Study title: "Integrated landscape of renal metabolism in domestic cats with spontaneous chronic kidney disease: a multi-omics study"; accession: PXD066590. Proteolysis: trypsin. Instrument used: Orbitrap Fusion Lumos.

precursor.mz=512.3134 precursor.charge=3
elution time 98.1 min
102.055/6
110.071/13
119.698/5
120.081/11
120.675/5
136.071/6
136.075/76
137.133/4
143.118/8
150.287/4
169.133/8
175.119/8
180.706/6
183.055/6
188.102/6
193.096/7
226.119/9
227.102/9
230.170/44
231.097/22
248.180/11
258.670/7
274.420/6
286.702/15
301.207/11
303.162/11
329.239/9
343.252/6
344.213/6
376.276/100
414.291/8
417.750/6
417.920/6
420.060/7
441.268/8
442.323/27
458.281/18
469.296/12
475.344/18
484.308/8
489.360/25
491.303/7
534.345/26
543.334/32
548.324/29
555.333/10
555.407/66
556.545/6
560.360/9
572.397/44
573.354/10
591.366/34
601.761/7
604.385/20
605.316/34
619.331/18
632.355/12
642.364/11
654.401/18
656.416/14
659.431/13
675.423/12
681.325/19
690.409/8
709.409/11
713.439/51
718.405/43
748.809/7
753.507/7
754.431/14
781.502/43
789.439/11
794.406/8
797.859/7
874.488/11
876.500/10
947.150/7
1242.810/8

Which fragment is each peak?
Imm-E (102.06), Imm-Y (136.08), intact tag (230.17), y3^2+ (286.70), b1 (301.21), y1 (376.28), b2 (414.29), y2 (475.34), b3 (543.33), y3 (572.40), b4 (656.42), y4 (659.43), b5 (713.44), b6 (876.50)

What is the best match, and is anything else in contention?
#1 (+229.16)-AIELGYSPVK(+229.16) [very strong, 99%]

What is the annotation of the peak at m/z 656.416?
m/z 656.416 is b4: the first 4 residues (AIEL), charge 1+.